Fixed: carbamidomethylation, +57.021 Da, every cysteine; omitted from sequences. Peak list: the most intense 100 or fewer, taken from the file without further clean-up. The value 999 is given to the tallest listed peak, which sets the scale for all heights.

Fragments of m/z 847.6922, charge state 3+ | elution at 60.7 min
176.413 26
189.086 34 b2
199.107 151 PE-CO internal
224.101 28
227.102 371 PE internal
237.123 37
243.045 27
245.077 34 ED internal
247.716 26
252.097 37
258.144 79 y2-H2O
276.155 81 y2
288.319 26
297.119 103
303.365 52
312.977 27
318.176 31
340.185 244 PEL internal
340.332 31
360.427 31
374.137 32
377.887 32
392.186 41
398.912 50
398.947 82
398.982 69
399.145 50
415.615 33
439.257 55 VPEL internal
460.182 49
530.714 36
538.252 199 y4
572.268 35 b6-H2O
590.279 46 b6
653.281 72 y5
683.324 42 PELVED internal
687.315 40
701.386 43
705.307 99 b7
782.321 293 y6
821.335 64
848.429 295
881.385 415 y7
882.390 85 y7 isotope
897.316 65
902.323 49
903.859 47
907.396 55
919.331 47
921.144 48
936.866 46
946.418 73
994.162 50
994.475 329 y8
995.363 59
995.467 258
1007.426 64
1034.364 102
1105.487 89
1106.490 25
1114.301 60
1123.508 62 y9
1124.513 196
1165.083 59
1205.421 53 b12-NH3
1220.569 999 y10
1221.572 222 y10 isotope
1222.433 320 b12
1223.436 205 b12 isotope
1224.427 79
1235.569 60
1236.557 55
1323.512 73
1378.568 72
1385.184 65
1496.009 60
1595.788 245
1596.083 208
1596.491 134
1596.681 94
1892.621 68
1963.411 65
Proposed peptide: TSDSKADDGDDDVPELVEDFDEK (confidence 0.99)
Modifications: none
Formula: C104H157N25O49
Precursor error: -0.6 ppm
Backbone bonds with an ion: 12 of 22
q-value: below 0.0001

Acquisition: This one is from Schistosoma mansoni. Proteins were subjected to digestion with trypsin. Instrument for these spectra: Q Exactive HF.